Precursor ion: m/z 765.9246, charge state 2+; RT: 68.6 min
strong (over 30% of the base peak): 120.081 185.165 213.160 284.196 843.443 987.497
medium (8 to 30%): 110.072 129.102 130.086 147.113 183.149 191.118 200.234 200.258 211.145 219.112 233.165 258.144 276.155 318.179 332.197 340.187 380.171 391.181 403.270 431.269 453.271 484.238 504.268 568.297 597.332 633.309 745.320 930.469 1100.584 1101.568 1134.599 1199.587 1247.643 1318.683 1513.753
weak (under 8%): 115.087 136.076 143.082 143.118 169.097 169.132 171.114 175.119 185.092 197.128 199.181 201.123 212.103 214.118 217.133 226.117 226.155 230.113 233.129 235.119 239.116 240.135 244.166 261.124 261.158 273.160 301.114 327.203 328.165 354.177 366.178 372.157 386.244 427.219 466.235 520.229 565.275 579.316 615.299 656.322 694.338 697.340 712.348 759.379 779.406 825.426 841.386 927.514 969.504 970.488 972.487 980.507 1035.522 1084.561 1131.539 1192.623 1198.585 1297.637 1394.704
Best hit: IVAFIGSPIEIDEK
Confidence in the match: very strong
PTMs: none; Molecular formula: C71H115N15O22; Monoisotopic mass: 1529.8341 Da; Mass error: +0.4 ppm; Matched intensity: 69%; Bond coverage: 11 of 13; Residues whose order the peaks leave open: I1-V2, P8-I9
Peaks accounted for:
ion	m/z
y1	147.113
y2	276.155
y3	391.181
y4	504.268
y5	633.309
y7	843.443
y8	930.469
y9	987.497
y10	1100.584
y11	1247.643
y12	1318.683
b2	213.160
b3	284.196
b4	431.269
y1-H2O	129.102
y1-NH3	130.086
y2-H2O	258.144
y5-H2O	615.299
y7-H2O	825.426
a2	185.165
a4	403.270
int(VA-CO)	143.118
int(VA)	171.114
int(PI-CO)	183.149
int(SP)	185.092
int(AF-CO)	191.118
int(PI)	211.145
int(AF)	219.112
int(FI-CO)	233.165
int(FI)	261.158
int(VAF)	318.179
int(AFI)	332.197
int(PIE)	340.187
int(SPIE)	427.219
int(PIEI)	453.271
int(PIEID)	568.297
int(PIEIDE)	697.340
F immonium	120.081

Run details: Species of origin: Apis mellifera. Digestion: trypsin. Mass spectrometer: Q Exactive.